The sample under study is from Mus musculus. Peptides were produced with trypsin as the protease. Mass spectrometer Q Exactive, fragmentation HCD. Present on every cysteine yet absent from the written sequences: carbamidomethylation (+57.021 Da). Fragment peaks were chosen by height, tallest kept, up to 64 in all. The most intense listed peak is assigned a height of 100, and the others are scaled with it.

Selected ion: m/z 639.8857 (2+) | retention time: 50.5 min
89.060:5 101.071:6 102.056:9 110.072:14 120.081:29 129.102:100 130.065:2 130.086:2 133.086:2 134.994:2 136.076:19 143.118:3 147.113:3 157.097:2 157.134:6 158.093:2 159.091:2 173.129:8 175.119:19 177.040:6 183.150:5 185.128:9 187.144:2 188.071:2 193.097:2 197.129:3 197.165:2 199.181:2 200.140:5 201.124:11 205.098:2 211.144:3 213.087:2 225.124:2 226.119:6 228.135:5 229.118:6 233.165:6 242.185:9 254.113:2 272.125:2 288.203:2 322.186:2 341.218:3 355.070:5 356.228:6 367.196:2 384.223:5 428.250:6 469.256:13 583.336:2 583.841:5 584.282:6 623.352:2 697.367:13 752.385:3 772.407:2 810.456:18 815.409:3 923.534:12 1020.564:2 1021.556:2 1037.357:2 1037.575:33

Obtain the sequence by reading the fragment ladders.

Precursor at m/z 639.8857 and 2+, hence neutral mass 1277.757 Da.

Reading from the C-terminal end, the y series starts at water plus a proton (19.018):
y1 175.119: +156.101 = R
y2 322.186: +147.067 = F
y3 469.256: +147.070 = F
y4 584.282: +115.026 = D
y5 697.367: +113.085 = L/I
y6 810.456: +113.089 = L/I
y7 923.534: +113.078 = L/I
y8 1037.575: +114.041 = N
How far from the last y ion to MH+? 241.19 = a gap consistent with K + L/I

The b ladder begins at 1.007 (a proton) and is read from the N-terminus:
b2 242.185: +241.178 = a gap consistent with K + L/I
b3 356.228: +114.043 = N

The steps fix <241.178>NLLLDFFR, where a mass stands for residues that they leave open. Read L as L or I.

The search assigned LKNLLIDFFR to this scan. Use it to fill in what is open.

LK weighs 241.179, for the gap of 241.178.
Total: 1277.750 Da calculated, 1277.757 Da from the precursor.

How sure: confident, 99%
What each peak is:
* 1037.575 = y8
* 120.081 = imm F
* 175.119 = y1
* 810.456 = y6
* 697.367 = y5
* 469.256 = y3
* 923.534 = y7
* 242.185 = b2
* 356.228 = b3
* 584.282 = y4
* 341.218 = internal NLL
* 322.186 = y2
* 158.093 = y1-NH3
* 583.336 = y9++
* 1020.564 = y8-NH3